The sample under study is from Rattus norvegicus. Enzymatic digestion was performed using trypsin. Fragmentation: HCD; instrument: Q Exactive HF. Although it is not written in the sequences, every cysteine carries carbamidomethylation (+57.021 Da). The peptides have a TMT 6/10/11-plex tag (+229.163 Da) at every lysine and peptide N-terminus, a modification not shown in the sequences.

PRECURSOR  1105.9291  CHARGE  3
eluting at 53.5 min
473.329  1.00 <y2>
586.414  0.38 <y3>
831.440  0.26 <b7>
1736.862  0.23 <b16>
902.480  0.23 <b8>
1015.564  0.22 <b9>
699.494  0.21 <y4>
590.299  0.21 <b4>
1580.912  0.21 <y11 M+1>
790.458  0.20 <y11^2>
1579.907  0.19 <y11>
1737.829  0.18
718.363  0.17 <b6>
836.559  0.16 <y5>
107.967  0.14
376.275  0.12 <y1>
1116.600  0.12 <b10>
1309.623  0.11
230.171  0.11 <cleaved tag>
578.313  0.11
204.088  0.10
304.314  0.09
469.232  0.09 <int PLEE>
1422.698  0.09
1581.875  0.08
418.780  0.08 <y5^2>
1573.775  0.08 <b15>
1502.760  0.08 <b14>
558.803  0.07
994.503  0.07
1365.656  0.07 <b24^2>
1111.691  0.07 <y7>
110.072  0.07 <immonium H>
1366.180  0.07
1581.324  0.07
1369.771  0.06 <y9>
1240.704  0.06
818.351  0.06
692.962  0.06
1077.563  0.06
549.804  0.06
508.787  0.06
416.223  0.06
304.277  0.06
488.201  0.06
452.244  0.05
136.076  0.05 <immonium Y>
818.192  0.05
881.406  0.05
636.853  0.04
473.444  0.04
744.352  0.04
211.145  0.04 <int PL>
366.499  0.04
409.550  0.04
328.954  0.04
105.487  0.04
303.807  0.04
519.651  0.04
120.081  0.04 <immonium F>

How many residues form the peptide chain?
27 residues.

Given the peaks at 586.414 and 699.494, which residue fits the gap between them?
A difference of 113.080 is observed; it matches leucine or isoleucine (L/I), residue mass 113.084.

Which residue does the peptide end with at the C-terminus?
Lysine (K).

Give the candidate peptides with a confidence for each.
SGTDGAIALTGVDDAYPLEEFQHLLPK - 99%

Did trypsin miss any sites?
Count: 0.

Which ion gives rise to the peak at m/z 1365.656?
The peak at m/z 1365.656 is b24^2: the first 24 residues (SGTDGAIALTGVDDAYPLEEFQHL), charge 2+.